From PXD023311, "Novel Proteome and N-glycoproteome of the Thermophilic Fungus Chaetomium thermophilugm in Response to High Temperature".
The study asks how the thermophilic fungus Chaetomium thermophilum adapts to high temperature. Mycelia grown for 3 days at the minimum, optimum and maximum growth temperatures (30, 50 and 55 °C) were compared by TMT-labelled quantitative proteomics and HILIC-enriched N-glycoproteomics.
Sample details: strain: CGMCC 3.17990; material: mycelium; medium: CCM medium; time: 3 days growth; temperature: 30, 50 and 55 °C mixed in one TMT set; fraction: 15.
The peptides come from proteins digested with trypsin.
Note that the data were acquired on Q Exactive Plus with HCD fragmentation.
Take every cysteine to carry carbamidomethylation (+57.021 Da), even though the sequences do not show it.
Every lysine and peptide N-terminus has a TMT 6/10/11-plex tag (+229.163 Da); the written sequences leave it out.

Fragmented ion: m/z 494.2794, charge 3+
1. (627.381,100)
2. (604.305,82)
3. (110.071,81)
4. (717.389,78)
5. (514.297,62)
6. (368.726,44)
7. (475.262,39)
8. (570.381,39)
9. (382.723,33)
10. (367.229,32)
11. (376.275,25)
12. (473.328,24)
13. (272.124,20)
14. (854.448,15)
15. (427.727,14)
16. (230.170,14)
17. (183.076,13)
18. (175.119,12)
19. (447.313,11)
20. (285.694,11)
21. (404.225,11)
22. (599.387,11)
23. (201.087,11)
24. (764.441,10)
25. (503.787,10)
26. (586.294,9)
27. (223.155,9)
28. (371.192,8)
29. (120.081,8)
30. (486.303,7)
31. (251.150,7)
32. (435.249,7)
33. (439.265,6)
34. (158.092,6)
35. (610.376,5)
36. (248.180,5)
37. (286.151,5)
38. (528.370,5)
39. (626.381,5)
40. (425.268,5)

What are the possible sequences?
HFLHLEATGAR
How sure: 0.99

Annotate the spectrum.
- immonium H, 110.07
- immonium F, 120.08
- y1-NH3, 158.09
- y1, 175.12
- int. EA-H2O, 183.08
- int. EA, 201.09
- int. LH-CO, 223.16
- whole tag, 230.17
- int. LH, 251.15
- y3-NH3, 286.15
- b1, 367.23
- b4 2+, 382.72
- y4, 404.23
- y8 2+, 427.73
- b5 2+, 439.27
- y5, 475.26
- a2, 486.30
- b6 2+, 503.79
- b2, 514.30
- y6-H2O, 586.29
- a3, 599.39
- y6, 604.31
- b3, 627.38
- y7, 717.39
- b4, 764.44
- y8, 854.45

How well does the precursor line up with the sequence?
Calc. m/z 494.2789, error +1.0 ppm.